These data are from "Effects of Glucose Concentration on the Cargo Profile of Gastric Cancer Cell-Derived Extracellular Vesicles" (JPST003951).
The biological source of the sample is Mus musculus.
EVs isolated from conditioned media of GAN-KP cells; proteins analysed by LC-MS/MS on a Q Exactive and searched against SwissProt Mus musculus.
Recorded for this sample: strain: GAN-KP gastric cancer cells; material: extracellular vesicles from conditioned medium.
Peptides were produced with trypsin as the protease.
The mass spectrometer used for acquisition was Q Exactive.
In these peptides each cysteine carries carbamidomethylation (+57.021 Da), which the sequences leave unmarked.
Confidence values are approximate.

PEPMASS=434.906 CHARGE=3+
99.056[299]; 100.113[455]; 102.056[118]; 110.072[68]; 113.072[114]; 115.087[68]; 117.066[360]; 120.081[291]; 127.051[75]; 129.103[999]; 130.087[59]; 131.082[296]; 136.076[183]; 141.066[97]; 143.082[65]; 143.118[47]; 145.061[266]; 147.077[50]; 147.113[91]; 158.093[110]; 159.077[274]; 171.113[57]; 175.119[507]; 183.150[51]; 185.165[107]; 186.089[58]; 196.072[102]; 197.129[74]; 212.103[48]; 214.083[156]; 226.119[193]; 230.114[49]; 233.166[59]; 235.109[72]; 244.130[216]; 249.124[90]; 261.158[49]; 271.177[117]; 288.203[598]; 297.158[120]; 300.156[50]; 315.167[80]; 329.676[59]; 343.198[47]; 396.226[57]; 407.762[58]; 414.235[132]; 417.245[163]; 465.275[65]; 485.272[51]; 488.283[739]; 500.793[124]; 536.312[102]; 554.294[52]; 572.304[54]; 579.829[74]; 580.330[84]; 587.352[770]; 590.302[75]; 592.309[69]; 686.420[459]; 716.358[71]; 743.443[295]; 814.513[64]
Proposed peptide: GSSAADKVVAEIR
Estimated confidence: 99%
Modified residues: none
Elemental formula: C54H95N17O20
Theoretical neutral mass: 1301.6939 Da
Explained intensity: 61%
Species: Mus musculus
Precursor neutral mass: 1301.696 Da
Order taken from the database: G1-S2
Ions assigned: y1 +R at 175.119 | y2 +I at 288.203 | y3 +E at 417.245 | y4 +A at 488.283 | y5 +V at 587.352 | y6 +V at 686.420 | y7 +K at 814.513 | y7++ at 407.762 | y8++ +D at 465.275 | y9++ +A at 500.793 | y10++ +A at 536.312 | y11++ +S at 579.829 | b2 +GS at 145.061 | b8 at 716.358 | y1-NH3 at 158.093 | y2-NH3 at 271.177 | b2-H2O at 127.051 | b3-H2O at 214.083 | a2 at 117.066 | int(AA-CO) at 115.087 | int(SA-CO) at 131.082 | int(SA-H2O) at 141.066 | int(AA) at 143.082 | int(VA-CO) at 143.118 | int(SA) at 159.077 | int(VA) at 171.113 | int(SAA-H2O) at 212.103 | int(SAA) at 230.114 | int(DK) at 244.130 | int(VAE) at 300.156 | int(ADK) at 315.167 | int(DKV) at 343.198 | int(ADKV) at 414.235 | Imm-E at 102.056 | y11++ M+1 at 580.330